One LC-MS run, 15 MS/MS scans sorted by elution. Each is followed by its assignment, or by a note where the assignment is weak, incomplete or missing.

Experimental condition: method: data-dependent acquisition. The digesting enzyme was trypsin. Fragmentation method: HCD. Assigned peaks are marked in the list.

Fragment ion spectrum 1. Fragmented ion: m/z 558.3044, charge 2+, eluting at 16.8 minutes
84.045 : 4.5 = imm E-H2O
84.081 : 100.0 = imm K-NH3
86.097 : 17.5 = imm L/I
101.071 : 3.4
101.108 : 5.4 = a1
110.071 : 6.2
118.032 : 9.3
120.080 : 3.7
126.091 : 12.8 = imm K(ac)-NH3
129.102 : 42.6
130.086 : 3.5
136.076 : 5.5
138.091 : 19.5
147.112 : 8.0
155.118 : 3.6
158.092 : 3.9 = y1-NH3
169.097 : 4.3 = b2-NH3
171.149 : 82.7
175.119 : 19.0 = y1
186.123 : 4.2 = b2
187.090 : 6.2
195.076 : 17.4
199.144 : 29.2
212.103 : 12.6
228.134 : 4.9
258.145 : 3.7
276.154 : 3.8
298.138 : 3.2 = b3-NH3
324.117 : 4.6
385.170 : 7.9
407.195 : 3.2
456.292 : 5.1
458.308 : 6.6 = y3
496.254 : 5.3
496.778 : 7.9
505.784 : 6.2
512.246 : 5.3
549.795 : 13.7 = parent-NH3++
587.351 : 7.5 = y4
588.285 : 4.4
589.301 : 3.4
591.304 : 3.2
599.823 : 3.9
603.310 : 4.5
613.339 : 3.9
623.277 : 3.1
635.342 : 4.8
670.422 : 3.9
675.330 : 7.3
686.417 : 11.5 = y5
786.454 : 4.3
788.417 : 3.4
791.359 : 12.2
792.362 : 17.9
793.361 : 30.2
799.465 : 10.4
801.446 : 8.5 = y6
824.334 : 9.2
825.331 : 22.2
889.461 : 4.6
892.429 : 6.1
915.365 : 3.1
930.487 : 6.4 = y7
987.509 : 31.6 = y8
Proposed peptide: KGEDVEK(+42.01)LR
Match probability: 0.90

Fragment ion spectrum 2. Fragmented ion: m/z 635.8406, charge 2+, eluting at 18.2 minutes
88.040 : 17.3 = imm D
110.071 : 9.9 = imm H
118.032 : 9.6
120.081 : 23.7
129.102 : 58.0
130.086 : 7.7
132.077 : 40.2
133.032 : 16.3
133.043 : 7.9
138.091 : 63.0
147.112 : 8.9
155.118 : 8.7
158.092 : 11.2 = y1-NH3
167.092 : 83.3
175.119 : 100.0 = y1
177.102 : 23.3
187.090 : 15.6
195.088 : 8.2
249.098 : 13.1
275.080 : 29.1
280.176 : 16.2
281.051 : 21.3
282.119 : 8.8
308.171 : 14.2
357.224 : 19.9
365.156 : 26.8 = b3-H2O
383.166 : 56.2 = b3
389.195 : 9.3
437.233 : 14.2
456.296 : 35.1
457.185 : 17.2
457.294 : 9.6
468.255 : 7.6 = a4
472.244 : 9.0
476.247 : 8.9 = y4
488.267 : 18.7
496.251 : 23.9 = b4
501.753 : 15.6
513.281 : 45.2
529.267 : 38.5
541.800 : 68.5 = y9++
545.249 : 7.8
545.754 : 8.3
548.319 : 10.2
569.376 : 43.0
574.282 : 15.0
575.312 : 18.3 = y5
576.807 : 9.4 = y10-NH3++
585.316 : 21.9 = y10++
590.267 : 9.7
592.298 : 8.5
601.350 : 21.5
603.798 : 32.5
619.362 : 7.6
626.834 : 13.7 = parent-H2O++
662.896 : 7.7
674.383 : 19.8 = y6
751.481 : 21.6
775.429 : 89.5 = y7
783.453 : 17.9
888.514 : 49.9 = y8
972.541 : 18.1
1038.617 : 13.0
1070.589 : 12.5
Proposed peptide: TSH(+57.02)ITVVVSDR
Match probability: 0.75

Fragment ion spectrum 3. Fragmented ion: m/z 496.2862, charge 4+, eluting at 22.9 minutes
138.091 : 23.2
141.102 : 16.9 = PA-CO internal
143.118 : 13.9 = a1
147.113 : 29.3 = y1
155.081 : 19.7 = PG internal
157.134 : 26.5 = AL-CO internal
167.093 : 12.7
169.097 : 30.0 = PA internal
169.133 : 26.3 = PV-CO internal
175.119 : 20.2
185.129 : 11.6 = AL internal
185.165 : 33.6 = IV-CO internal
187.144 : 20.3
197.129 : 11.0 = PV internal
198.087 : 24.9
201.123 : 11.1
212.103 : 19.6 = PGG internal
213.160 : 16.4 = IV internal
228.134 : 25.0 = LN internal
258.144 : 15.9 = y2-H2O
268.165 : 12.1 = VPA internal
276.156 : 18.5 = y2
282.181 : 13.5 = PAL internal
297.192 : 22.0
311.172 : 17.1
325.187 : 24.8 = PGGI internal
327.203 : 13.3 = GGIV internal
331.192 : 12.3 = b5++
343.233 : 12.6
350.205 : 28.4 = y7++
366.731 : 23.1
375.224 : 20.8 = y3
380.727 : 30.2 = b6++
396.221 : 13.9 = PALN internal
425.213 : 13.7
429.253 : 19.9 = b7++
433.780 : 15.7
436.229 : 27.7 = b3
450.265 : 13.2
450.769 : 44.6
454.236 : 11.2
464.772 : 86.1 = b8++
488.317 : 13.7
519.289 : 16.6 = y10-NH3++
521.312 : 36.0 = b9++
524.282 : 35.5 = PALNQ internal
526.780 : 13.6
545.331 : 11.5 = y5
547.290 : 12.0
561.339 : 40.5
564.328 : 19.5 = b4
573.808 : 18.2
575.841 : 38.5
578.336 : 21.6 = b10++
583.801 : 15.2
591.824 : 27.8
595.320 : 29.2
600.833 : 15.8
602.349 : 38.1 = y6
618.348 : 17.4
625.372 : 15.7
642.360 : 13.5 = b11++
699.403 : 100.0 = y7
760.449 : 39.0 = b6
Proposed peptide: K(+42.01)HQKPVPALNQPGGIVEK
Match probability: 0.70
Alternatives: KHQK(+42.01)PVPALNQPGGIVEK (prob. 0.15); (+42.01)-KHQKPVPALNQPGGIVEK (prob. 0.05)
The peaks do not settle the modification site.

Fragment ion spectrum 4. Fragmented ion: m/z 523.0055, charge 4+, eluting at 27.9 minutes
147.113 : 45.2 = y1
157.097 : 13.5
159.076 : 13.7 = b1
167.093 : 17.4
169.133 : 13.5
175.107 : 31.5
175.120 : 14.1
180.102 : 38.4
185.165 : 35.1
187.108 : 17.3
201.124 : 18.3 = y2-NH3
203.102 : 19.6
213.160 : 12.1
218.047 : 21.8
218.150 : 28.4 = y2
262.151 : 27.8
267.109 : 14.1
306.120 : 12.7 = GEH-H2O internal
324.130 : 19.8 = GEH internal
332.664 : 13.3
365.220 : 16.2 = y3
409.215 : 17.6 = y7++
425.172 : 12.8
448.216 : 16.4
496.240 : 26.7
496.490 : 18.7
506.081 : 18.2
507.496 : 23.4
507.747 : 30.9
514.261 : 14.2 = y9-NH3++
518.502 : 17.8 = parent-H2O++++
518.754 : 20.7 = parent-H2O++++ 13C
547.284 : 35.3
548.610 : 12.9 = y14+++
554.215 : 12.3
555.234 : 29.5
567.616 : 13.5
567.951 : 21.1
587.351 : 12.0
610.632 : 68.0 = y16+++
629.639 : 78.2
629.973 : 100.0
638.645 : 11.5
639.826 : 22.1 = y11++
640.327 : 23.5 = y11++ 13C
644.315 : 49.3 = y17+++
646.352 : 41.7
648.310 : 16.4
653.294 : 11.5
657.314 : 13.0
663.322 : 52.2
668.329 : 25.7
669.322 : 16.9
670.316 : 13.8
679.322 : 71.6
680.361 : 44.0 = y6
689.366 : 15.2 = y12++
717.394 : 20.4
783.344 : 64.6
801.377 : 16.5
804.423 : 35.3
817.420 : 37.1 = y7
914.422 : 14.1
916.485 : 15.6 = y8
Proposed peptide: (+57.02)-TTGEHEVSFQVHSEVFAK
Match probability: 0.35
Alternatives: TTGEH(+57.02)EVSFQVHSEVFAK (prob. 0.25); TTGE(+57.02)HEVSFQVHSEVFAK (prob. 0.05); TTGEHE(+57.02)VSFQVHSEVFAK (prob. 0.05)
The peaks do not settle the modification site.

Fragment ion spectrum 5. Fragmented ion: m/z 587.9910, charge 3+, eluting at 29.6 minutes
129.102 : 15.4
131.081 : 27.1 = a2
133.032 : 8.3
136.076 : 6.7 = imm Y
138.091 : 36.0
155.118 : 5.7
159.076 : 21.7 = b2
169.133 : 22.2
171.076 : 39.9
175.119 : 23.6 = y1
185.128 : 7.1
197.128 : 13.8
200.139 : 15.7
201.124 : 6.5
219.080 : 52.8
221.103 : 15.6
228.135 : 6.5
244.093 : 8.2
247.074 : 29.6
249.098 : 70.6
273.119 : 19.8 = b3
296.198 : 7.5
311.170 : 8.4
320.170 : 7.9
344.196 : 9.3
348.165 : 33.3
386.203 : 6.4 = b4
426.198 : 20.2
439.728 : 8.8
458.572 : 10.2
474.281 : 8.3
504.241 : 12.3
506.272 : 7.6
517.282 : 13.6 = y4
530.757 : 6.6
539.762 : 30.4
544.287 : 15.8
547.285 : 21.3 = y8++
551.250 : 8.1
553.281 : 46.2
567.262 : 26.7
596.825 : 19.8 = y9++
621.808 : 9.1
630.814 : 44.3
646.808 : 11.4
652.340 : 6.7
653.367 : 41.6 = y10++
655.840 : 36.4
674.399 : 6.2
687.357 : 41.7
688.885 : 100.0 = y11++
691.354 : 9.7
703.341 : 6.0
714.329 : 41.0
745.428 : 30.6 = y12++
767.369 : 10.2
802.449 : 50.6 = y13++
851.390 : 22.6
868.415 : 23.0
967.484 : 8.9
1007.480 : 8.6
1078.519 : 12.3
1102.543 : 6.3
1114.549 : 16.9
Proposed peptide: SANIALVLYK(+57.02)DGERR
Match probability: 0.45
Alternatives: SANIALVLYKD(+57.02)GERR (prob. 0.25)
The peaks do not settle the modification site.

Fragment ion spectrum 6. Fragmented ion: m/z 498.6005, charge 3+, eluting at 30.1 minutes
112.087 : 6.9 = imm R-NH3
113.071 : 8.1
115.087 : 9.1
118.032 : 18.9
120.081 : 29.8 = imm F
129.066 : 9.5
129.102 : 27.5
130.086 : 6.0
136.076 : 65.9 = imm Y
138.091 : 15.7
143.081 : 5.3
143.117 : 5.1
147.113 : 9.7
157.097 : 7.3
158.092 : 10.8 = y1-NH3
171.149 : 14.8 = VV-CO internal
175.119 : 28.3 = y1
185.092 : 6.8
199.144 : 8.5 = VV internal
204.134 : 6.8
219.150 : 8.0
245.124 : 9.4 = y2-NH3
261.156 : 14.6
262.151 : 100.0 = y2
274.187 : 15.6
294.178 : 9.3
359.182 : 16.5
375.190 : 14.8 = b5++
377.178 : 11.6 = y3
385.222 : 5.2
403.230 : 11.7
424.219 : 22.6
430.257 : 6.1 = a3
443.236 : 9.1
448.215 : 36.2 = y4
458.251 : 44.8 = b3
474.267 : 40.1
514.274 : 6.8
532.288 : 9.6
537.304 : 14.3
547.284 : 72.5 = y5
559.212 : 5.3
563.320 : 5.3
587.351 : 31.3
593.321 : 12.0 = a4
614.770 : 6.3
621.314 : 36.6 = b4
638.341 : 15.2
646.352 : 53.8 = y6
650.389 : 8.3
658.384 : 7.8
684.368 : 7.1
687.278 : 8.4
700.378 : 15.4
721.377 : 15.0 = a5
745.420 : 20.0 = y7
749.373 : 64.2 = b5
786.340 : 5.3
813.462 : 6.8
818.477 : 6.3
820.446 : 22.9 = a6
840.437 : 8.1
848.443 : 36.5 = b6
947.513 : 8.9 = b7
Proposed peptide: (+57.02)-RPFYQVVVADSR
Match probability: 0.70

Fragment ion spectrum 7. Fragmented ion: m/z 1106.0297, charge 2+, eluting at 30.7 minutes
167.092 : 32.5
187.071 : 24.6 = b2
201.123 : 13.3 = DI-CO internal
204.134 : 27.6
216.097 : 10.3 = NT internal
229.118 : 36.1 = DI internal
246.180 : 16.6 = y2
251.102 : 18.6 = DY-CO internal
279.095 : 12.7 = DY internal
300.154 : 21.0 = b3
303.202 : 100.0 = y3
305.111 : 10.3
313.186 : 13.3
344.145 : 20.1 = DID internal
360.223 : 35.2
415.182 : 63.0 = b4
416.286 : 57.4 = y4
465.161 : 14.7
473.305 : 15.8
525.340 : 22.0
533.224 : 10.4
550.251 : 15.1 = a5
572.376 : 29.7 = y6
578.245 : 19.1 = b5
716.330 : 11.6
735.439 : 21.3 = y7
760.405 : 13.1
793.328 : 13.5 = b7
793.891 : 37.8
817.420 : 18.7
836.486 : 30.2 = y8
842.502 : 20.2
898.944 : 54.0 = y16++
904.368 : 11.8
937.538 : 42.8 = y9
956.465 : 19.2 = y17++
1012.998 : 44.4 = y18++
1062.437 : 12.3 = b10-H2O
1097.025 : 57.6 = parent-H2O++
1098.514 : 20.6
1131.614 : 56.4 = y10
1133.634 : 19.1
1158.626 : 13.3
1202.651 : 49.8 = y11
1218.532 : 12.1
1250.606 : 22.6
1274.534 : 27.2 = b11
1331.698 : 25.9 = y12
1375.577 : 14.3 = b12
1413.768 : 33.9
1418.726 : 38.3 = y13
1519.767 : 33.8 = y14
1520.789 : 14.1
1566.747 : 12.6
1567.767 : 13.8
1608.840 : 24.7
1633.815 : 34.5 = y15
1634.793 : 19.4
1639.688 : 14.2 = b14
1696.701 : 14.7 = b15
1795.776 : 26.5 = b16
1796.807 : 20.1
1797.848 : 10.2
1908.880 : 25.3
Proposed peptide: ADIDYNTSEAH(+57.02)TTYGVIGVK
Match probability: 0.45
Alternatives: ADIDYNTSEAH(+57.02)TTYGVLGVK (prob. 0.45)
Mass alone cannot separate the I and L versions.

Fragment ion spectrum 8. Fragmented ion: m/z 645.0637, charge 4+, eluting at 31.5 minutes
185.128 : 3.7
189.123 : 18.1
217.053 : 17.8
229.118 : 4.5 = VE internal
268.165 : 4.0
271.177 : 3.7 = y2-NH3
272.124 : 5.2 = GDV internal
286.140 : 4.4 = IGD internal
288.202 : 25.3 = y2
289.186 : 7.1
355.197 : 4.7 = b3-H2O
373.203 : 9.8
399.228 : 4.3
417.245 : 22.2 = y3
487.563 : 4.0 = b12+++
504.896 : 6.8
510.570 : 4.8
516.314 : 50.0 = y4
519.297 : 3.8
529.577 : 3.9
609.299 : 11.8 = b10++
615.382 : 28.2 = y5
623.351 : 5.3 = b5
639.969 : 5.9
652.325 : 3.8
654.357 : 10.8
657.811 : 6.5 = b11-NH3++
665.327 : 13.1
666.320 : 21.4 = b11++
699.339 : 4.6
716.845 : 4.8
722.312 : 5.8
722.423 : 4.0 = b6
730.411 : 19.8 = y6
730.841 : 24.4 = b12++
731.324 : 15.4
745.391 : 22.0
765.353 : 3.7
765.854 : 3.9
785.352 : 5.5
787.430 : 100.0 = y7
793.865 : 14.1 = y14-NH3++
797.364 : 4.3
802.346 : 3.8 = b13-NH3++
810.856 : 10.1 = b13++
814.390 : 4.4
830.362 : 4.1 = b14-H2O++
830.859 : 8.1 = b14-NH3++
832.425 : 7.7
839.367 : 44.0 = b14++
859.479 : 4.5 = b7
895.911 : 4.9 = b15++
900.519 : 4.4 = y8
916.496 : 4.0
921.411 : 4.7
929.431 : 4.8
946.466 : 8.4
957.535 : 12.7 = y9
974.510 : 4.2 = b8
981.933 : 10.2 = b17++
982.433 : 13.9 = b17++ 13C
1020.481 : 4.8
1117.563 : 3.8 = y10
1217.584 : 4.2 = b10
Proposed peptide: TTK(+42.01)LHVHDENNEC(+57.02)GIGDVVEIR
Match probability: 0.85

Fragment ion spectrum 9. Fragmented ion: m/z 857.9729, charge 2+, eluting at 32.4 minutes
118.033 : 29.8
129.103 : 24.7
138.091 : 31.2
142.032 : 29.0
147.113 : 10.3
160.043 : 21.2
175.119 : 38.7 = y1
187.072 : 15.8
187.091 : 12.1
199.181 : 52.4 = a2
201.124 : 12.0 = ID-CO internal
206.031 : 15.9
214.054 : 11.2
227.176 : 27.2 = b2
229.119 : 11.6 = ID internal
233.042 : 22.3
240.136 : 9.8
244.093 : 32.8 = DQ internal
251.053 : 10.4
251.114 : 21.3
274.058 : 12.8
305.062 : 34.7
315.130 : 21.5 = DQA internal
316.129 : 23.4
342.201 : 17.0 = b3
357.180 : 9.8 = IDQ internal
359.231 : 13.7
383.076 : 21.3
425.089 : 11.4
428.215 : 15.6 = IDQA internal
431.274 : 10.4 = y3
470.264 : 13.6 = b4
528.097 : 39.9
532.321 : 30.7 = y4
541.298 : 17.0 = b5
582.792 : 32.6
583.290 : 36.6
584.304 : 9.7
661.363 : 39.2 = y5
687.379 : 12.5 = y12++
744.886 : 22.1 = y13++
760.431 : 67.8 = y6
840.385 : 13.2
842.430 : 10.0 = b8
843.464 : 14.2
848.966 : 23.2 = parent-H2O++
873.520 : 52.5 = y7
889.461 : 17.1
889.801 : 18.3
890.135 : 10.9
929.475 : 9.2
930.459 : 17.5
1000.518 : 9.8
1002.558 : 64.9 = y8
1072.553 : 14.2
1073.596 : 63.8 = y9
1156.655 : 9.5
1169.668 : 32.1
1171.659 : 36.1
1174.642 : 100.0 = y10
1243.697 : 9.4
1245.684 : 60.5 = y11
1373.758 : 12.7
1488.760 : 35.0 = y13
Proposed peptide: LIDQATAEIVETAK(+57.02)R
Match probability: 0.75

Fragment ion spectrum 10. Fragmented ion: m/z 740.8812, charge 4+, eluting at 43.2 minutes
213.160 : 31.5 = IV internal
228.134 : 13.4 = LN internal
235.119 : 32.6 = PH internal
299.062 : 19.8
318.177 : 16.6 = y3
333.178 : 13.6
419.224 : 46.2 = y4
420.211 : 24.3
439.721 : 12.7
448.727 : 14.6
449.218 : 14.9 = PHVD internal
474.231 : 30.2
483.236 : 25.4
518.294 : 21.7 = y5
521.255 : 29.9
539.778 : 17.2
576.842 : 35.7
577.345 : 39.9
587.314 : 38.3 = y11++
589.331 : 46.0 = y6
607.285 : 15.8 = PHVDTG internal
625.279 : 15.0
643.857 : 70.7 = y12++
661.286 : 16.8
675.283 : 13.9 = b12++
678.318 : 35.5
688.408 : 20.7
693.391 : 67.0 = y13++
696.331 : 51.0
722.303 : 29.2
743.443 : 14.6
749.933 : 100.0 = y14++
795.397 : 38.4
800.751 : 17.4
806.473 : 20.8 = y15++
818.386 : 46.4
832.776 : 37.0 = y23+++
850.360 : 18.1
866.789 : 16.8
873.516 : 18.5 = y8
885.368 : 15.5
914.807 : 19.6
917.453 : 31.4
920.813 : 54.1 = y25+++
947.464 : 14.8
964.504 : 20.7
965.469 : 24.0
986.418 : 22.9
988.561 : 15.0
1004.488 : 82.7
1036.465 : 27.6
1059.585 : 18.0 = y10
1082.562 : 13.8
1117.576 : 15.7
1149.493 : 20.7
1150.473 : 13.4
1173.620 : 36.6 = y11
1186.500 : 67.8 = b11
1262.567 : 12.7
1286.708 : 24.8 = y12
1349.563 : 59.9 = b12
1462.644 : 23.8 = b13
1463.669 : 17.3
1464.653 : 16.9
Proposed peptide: AEYTPHVDTGDYIIVLNADK(+57.02)VAVTGNK
Match probability: 0.70

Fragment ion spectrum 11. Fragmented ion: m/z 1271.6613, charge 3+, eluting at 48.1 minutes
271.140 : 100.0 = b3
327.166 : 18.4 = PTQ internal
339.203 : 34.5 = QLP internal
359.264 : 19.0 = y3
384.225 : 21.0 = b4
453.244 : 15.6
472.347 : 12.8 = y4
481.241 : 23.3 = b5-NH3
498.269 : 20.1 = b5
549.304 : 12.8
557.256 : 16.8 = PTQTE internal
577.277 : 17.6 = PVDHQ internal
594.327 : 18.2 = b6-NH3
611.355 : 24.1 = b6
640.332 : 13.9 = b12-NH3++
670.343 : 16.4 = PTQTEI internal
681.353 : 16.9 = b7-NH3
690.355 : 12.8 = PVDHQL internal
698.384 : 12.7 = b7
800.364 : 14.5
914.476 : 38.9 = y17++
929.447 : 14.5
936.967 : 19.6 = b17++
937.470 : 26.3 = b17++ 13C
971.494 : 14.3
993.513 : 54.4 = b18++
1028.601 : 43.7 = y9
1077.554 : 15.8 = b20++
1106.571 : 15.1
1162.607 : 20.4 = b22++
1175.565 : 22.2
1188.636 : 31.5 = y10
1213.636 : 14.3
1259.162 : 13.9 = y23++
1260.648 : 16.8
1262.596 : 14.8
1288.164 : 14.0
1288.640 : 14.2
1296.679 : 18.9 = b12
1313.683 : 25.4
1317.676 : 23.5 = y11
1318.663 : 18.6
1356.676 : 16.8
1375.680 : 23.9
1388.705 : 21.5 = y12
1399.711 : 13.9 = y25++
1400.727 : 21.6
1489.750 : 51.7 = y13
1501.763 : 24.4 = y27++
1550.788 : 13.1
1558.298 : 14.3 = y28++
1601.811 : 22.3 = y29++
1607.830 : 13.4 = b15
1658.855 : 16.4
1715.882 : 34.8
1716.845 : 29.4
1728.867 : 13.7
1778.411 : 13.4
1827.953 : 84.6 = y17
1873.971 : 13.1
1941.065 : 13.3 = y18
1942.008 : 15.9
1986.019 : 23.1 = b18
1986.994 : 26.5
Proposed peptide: GNVINLSLGFSH(+57.02)PVDHQLPAGITAEC(+57.02)PTQTEIVLK
Match probability: 0.70

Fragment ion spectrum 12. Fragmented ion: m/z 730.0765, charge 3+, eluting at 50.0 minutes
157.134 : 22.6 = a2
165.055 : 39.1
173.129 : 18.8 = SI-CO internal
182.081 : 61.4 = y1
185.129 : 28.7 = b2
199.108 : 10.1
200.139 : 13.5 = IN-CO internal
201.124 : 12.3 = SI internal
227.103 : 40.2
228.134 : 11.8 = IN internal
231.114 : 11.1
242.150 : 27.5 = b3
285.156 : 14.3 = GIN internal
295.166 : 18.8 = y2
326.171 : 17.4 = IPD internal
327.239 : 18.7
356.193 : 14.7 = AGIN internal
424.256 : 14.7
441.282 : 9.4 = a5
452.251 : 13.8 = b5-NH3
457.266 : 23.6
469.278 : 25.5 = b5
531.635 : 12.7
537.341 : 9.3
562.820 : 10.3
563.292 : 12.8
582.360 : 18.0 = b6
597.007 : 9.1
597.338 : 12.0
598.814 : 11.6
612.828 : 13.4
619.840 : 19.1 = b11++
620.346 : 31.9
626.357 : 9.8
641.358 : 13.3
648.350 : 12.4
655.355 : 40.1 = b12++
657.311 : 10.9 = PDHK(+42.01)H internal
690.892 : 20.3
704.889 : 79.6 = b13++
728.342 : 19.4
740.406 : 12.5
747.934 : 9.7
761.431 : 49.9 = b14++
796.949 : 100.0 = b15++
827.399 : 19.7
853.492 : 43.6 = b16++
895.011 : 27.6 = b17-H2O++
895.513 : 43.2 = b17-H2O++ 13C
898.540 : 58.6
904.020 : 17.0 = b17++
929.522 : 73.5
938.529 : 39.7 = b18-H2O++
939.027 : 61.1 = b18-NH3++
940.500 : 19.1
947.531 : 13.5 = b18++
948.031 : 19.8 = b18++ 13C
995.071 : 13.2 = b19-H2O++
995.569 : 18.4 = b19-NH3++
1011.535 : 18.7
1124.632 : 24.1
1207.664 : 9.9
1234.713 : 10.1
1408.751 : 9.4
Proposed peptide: IAGINIPDHK(+42.01)HAVIALTSIY
Match probability: 0.99

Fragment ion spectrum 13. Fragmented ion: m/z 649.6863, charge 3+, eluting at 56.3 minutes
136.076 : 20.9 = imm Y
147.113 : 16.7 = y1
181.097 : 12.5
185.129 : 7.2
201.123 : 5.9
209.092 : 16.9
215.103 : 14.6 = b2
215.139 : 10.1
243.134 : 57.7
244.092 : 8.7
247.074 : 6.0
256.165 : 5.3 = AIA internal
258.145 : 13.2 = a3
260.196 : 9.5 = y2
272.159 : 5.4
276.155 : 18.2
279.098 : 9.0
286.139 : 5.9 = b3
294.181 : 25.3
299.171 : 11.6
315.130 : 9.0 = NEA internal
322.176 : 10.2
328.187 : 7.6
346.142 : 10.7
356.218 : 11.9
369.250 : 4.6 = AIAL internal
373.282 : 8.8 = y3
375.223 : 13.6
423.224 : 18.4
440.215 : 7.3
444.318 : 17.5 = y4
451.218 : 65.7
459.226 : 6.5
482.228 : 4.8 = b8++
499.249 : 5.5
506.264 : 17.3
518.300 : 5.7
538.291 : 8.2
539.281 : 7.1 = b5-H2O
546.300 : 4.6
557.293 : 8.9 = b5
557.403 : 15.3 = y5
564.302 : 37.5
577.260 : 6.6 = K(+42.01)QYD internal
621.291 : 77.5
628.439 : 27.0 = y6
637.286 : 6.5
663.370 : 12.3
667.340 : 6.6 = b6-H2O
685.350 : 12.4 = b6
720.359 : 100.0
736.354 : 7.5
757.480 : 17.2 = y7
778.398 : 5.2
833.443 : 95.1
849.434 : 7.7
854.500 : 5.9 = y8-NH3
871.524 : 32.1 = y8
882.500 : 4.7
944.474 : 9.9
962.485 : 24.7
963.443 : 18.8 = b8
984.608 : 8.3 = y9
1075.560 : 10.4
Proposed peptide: VDATK(+42.01)QYDINEAIALLK
Match probability: 0.90

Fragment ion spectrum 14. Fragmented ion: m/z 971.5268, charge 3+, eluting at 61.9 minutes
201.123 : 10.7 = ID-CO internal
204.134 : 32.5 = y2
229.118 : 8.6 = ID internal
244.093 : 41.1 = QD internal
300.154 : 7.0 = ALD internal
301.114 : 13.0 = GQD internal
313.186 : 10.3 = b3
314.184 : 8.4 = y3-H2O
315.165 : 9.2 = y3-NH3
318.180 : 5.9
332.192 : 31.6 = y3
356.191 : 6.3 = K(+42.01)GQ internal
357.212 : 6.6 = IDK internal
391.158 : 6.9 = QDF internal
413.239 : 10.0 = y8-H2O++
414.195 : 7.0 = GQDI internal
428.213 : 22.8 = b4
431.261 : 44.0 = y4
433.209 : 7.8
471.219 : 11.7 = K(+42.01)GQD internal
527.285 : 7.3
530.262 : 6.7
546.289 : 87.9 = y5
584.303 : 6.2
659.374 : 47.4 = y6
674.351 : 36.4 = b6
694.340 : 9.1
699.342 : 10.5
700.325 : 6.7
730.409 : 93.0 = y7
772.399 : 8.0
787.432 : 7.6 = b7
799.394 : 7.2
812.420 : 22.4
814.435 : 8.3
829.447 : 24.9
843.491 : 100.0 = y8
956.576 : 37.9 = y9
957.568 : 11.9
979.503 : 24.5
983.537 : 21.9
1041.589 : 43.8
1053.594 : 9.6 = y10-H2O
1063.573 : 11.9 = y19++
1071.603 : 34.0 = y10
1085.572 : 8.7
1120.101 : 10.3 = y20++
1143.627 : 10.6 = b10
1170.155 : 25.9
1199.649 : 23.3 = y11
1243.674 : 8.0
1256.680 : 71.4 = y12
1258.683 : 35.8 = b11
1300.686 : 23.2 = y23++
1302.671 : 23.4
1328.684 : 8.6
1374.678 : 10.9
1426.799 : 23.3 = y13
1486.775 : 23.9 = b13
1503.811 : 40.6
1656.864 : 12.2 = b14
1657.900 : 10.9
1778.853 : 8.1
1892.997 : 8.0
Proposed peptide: ALQDFVIDKIDDLK(+42.01)GQDIIALDVQGK
Match probability: 0.90

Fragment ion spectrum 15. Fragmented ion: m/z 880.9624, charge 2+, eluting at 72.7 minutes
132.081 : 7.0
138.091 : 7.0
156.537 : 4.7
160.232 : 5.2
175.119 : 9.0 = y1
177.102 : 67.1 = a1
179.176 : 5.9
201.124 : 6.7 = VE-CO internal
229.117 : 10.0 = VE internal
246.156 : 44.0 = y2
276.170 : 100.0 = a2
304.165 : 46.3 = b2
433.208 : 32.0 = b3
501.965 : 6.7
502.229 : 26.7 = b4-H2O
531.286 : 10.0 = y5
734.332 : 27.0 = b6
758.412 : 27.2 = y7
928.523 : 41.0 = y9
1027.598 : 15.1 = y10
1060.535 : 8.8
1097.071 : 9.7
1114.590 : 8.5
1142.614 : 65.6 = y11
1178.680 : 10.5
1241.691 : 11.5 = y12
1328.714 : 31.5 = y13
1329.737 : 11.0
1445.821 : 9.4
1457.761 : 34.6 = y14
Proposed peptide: (+57.02)-FVESVDVAVNLGIDAR
Match probability: 0.70